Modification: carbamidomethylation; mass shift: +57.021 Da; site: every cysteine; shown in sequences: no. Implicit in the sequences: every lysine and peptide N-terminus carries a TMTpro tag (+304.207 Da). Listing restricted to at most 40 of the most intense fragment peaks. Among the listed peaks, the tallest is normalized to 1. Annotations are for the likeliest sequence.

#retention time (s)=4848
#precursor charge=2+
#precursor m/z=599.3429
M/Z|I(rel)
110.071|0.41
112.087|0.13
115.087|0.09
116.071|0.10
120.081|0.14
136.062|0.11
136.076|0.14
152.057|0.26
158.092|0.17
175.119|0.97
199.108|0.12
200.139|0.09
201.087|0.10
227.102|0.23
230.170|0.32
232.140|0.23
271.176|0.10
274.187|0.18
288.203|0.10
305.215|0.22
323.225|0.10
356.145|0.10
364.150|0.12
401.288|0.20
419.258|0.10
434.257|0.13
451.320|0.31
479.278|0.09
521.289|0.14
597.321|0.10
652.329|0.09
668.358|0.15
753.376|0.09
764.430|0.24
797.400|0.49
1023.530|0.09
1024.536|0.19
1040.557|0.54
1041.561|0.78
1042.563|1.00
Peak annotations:
immonium R-NH3	112.087
immonium Y	136.076
y_1-NH3	158.092
y_1	175.119
y_2-NH3	271.176
y_2	288.203
whole tag	305.215
internal-YAE	364.150
y_3	401.288
b_1	434.257
b_2	597.321
b_3	668.358
y_6	764.430
b_4	797.400
Peptide call: EYAEIIR (99%)
Mods: only the fixed ones | Molecular formula: C48[13C]7H89N11[15N]2O16 | Theoretical neutral mass: 1196.6726 Da | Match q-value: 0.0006 | Organism: Homo sapiens | Neutral mass: 1196.671 Da | Stretches of unproven order: none

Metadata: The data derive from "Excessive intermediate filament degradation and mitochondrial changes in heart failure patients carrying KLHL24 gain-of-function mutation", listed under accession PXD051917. The origin of the sample is Homo sapiens. The digestion used trypsin. Instrument = Orbitrap Exploris 480; fragmentation = HCD.